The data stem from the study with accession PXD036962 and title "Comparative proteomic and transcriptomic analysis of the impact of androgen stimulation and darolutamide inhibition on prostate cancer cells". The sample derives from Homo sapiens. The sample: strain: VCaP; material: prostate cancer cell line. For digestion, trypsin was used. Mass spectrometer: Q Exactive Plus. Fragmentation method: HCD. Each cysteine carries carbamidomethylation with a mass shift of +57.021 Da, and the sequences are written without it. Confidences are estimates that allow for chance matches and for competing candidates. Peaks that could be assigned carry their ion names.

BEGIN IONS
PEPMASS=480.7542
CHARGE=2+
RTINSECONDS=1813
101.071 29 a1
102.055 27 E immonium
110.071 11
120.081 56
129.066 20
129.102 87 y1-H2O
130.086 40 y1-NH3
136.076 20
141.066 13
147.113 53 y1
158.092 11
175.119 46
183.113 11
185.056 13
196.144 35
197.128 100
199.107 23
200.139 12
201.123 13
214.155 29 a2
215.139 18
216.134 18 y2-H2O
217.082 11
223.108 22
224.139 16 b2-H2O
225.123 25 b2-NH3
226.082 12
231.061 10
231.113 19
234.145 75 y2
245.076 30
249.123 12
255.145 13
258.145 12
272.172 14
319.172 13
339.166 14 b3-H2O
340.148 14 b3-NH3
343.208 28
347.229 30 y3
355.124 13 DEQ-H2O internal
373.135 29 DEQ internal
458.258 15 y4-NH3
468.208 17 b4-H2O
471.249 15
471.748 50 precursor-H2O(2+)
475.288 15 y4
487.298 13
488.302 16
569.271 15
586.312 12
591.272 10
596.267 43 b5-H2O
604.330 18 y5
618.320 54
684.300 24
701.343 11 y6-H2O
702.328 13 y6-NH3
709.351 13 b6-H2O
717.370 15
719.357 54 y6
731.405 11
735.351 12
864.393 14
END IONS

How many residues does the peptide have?
8 residues.

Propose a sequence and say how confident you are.
- QLDEQLSK 99%